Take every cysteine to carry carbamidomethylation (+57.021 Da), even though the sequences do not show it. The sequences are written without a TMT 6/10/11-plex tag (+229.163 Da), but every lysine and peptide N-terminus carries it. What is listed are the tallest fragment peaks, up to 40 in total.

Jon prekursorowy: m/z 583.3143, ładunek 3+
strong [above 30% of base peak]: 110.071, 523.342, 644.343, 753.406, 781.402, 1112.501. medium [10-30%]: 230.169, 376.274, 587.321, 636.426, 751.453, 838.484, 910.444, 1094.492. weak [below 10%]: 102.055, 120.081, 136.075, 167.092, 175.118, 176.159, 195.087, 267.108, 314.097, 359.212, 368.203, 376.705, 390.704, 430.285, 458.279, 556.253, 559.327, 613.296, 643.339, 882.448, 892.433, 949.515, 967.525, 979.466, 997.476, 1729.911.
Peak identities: immonium E at 102.055; immonium H at 110.071; immonium F at 120.081; GH-CO internal at 167.092; GH internal at 195.087; cleaved tag at 230.169; HE internal at 267.108; b1 at 359.212; y1 at 376.274; a2 at 430.285; b2 at 458.279; y2 at 523.342; a3 at 559.327; b3 at 587.321; b9 2+ at 613.296; y3 at 636.426; b4 at 644.343; y4 at 751.453; a5 at 753.406; b5 at 781.402; y5 at 838.484; a6 at 882.448; b6-H2O at 892.433; b6 at 910.444; y6-H2O at 949.515; y6 at 967.525; b7-H2O at 979.466; b7 at 997.476; b8-H2O at 1094.492; b8 at 1112.501
Match: EVEGHESDLFK - 0.99
Mods: only the fixed ones | Formula: C72[13C]8H124N16[15N]2O25 | Monoisotopic mass: 1746.9194 Da | Explained intensity: 96% | From protein: Gelsolin-like domain-containing protein (NEMVEDRAFT_v1g243391, A7S7K4) | Location: 127-137 | Protein's organism: Nematostella vectensis | Order not fixed by the main ion series: none

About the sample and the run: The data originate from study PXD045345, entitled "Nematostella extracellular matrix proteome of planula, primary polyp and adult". Organism(s): Nematostella vectensis. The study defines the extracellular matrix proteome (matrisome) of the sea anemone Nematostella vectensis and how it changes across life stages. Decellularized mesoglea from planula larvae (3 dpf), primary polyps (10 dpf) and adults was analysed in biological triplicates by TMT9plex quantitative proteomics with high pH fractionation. Sample details: material: decellularized mesoglea (extracellular matrix). Digestion protease: trypsin. Spectrometer: Q Exactive.